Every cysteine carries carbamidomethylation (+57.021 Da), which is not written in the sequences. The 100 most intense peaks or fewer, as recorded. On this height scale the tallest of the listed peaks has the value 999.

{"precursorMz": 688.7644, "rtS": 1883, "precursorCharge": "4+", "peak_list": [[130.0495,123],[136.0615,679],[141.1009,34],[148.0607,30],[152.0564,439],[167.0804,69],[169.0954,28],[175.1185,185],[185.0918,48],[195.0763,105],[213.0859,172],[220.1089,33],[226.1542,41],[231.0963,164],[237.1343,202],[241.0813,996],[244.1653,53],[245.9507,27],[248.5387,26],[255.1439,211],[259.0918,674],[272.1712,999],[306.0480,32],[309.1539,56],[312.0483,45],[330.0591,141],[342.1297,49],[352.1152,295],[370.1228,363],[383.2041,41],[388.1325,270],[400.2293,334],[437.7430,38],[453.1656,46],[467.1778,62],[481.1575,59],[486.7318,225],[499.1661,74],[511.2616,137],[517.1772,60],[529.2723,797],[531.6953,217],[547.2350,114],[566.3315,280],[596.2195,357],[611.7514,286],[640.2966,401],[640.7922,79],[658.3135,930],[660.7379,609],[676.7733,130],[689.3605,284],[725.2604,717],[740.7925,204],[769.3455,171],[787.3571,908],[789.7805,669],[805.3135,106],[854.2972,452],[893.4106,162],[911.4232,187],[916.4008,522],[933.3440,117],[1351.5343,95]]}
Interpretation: VHDRS(ph)EEEEEEEEEEEEEQPR [99%]
Modified residues: phosphorylation on S5
Formula: C105H159N30O55P
Calculated mass: 2751.0305 Da
Explained intensity: 73%
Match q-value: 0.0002
Precursor neutral mass: 2751.028 Da
Stretches of unproven order: V1-H2, D3-E7
Identified fragments: 175.1185 -> y1 | 231.0963 -> int(EE-CO) | 237.1343 -> b2 | 241.0813 -> int(EE-H2O) | 255.1439 -> y2-NH3 | 259.0918 -> int(EE) | 272.1712 -> y2 | 370.1228 -> int(EEE-H2O) | 383.2041 -> y3-NH3 | 388.1325 -> int(EEE) | 400.2293 -> y3 | 467.1778 -> b7²⁺ | 511.2616 -> y4-H2O | 517.1772 -> int(EEEE) | 529.2723 -> y4 | 531.6953 -> b8²⁺ | 547.2350 -> b9-H3PO4²⁺ | 596.2195 -> b9²⁺ | 611.7514 -> b10-H3PO4²⁺ | 658.3135 -> y5 | 660.7379 -> b10²⁺ | 725.2604 -> b11²⁺ | 740.7925 -> b12-H3PO4²⁺ | 769.3455 -> y6-H2O | 787.3571 -> y6 | 789.7805 -> b12²⁺ | 805.3135 -> b13-H3PO4²⁺ | 854.2972 -> b13²⁺ | 916.4008 -> y7 | 933.3440 -> b7 | 1351.5343 -> b11-H3PO4

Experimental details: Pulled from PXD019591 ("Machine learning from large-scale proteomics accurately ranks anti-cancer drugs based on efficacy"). Derived from Homo sapiens. Proteins were subjected to digestion with trypsin. Instrument = Q Exactive Plus.